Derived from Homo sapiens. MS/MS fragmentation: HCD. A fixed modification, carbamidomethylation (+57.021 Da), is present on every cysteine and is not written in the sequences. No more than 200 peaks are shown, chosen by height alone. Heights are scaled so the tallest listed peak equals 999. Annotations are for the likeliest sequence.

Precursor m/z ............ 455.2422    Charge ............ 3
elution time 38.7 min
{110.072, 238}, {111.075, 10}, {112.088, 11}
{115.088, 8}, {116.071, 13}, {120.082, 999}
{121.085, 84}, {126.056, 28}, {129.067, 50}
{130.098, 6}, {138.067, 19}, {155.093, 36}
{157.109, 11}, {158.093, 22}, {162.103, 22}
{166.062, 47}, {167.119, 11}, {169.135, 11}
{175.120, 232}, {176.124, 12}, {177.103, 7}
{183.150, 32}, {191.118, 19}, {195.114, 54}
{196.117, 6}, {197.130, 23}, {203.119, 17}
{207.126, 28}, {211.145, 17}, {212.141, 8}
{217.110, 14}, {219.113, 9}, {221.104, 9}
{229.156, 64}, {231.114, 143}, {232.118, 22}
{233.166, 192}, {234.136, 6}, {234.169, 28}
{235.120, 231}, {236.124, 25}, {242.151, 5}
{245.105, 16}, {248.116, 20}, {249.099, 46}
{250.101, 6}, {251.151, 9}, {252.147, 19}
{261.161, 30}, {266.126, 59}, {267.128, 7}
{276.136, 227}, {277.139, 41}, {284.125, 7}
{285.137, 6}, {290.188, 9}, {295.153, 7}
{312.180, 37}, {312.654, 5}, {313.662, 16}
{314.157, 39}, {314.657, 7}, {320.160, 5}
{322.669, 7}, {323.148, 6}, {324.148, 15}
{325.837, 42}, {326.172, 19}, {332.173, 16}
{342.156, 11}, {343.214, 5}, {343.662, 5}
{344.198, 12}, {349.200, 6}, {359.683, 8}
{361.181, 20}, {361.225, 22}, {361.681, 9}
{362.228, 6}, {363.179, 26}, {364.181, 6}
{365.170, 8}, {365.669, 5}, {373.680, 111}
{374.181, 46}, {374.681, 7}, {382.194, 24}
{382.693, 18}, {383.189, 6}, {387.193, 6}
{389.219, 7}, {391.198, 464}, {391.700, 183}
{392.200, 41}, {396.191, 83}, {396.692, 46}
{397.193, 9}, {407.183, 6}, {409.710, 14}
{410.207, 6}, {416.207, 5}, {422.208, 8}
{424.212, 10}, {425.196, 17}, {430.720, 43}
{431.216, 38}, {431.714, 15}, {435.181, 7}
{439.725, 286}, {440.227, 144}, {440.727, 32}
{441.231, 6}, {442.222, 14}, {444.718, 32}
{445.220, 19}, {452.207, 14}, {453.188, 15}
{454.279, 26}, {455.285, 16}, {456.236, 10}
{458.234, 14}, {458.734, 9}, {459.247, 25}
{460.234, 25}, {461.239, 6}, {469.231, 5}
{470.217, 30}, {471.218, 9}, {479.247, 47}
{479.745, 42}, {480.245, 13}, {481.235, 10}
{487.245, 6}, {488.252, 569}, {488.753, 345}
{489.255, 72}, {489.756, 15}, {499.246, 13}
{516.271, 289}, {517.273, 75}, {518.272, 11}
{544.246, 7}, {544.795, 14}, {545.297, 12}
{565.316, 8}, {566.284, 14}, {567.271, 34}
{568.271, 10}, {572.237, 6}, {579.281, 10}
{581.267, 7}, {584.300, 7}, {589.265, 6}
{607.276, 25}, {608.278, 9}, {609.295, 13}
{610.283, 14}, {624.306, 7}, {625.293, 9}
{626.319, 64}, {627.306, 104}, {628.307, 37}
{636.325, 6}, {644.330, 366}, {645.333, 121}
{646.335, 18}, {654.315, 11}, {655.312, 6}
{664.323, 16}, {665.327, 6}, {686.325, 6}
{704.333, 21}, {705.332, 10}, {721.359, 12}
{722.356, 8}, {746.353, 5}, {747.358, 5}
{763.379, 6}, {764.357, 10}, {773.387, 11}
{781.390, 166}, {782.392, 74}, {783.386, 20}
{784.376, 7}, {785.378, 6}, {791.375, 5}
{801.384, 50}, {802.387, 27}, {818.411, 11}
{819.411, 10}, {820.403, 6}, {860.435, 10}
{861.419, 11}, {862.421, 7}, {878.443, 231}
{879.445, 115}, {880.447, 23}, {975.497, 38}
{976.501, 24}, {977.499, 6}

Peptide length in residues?
Its length is 12 residues.

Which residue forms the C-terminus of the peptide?
The residue is arginine (R).

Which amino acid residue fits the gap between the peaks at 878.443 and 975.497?
The step is 97.054; proline (P) has residue mass 97.053 and matches it.

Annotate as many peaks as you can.
Imm-F at 120.082; y8++ at 488.252; y6++ at 391.198; y5 at 644.330; y8++ isotope at 488.753; y4 at 516.271; y7++ at 439.725; Imm-H at 110.072; y1 at 175.120; y7 at 878.443; internal PH at 235.120; b3 at 276.136; internal FL-CO at 233.166; y6++ isotope at 391.700; y6 at 781.390; y7++ isotope at 440.227; y5 isotope at 645.333; y7 isotope at 879.445; y5-NH3 at 627.306; Imm-F isotope at 121.085; y4 isotope at 517.273; y6 isotope at 782.392; y8++ 2nd isotope at 489.255; internal HQ at 266.126; internal PP at 195.114; b2 at 129.067; b3 isotope at 277.139; y6++ 2nd isotope at 392.200; y5-NH3++ at 314.157; y8 at 975.497; y7-NH3++ at 431.216; y2 at 312.180; y5-NH3 isotope at 628.307; internal PHQGF at 567.271; internal LP-CO at 183.150; y7++ 2nd isotope at 440.727; internal HQGF at 470.217; internal FL at 261.161; internal FL-CO isotope at 234.169; internal PH-CO at 207.126; internal PHQ at 363.179; y3 at 459.247; internal PH isotope at 236.124; internal PPHQ at 460.234; y8 isotope at 976.501; y7 2nd isotope at 880.447; a4 at 361.225; y1-NH3 at 158.093; internal PHQGFH at 704.333; internal AF-CO at 191.118; y5 2nd isotope at 646.335; internal LP at 211.145; internal PPH at 332.173; internal PPHQGF at 664.323; y7-NH3++ isotope at 431.714; y8++ 3rd isotope at 489.756; y3-NH3 at 442.222; y9++ at 544.795; y4-NH3 at 499.246; y1 isotope at 176.124; y9++ isotope at 545.297; Imm-R-NH3 at 112.088; y7-NH3 at 861.419; internal GFH at 342.156; internal PP-CO at 167.119; y1-H2O at 157.109; y4 2nd isotope at 518.272; Imm-H isotope at 111.075; internal PHQGFH isotope at 705.332; internal PHQGF isotope at 568.271; y6-NH3 at 764.357; internal HQGF isotope at 471.218; internal AF at 219.113; b6-H2O at 565.316; y2-NH3 at 295.153; y5-NH3++ isotope at 314.657; y5++ at 322.669; internal HQ isotope at 267.128; y7-NH3 isotope at 862.421; b4 at 389.219; internal HQG at 323.148; internal PHQ isotope at 364.181; y7++ 3rd isotope at 441.231; internal FH at 285.137; y8 2nd isotope at 977.499; internal PP isotope at 196.117; a4 isotope at 362.228; internal PPHQGF isotope at 665.327; internal PPHQ isotope at 461.239

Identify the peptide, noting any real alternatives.
#1 GAFLPPHQGFHR (99%)

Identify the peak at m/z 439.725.
m/z 439.725 represents y7++, namely the last 7 residues (PHQGFHR), charge 2+.

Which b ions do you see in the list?
b2, b3 and b4.

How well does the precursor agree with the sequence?
That is an error of +7.5 ppm, since the calculated m/z is 455.2388.